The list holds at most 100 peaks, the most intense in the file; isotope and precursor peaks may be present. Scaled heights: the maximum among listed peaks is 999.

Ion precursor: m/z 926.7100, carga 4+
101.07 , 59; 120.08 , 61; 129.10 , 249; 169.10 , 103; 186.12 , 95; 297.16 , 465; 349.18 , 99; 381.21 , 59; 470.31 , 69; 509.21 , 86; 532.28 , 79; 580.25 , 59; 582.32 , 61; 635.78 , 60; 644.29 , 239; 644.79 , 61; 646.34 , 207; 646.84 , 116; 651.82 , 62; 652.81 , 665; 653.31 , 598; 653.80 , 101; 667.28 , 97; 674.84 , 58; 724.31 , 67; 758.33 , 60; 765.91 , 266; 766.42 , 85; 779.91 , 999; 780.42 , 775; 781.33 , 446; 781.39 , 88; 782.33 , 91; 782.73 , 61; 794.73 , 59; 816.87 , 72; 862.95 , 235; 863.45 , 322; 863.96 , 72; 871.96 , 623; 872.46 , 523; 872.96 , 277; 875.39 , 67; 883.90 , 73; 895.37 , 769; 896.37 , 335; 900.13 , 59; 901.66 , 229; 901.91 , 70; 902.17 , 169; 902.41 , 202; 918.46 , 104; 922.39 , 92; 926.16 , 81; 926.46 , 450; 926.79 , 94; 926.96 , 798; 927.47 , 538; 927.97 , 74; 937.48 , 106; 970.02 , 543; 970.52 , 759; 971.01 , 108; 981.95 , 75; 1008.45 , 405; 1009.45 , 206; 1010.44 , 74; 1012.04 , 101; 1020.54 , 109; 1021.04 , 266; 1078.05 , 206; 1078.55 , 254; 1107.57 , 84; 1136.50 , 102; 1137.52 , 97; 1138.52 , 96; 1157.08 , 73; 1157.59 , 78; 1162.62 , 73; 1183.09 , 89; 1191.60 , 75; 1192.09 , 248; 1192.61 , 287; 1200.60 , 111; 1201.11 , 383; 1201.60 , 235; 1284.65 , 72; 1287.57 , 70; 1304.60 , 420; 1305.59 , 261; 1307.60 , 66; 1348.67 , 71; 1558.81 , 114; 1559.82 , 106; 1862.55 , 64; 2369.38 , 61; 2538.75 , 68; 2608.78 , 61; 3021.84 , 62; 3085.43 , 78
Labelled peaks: 349.18 y3 | 509.21 y4 | 580.25 y5 | 667.28 y6 | 724.31 y7 | 781.33 y8 | 895.37 y9 | 1008.45 y10 | 1136.50 y11 | 1304.60 y13 | 652.81 y13++ | 470.31 b4 | 532.28 b9++ | 1162.62 b10 | 646.34 b11++ | 1348.67 b12 | 674.84 b12++ | 1558.81 b14 | 779.91 b14++ | 871.96 b16++ | 970.02 b18++ | 1020.54 b19++ | 1078.05 b20++ | 1157.08 b22++ | 1200.60 b23++ | 1284.65 b25++ | 1287.57 y13-NH3 | 644.29 y13-NH3++ | 862.95 b16-H2O++ | 863.45 b16-NH3++ | 1191.60 b23-H2O++ | 1192.09 b23-NH3++ | 169.10 internal PA | 297.16 internal PAQ | 381.21 internal PSPV | 101.07 Imm-Q | 644.79 y13-NH3++ 13C | 646.84 b11++ 13C | 653.31 y13++ 13C | 653.80 y13++ 13C2 | 780.42 b14++ 13C | 782.33 y8 13C | 863.96 b16-NH3++ 13C | 872.46 b16++ 13C | 872.96 b16++ 13C2 | 896.37 y9 13C | 970.52 b18++ 13C | 971.01 b18++ 13C2 | 1009.45 y10 13C | 1078.55 b20++ 13C | 1137.52 y11 13C | 1138.52 y11 13C2 | 1157.59 b22++ 13C | 1192.61 b23-NH3++ 13C | 1559.82 b14 13C
Peptide: LRVTPTEEHVEGPLPSPVTN[Deamidated]GTSPAQLNGGSAC[Carbamidomethyl]SSR [99%]
Molecular formula: C154H251N47O57S
Explained intensity: 67%
Cleavages seen: 21 of 35
Protein's organism: Homo sapiens
Observed mass: 3702.811 Da

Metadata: Taxonomy: Homo sapiens. The proteins were cleaved with trypsin. The data were collected using HCD fragmentation.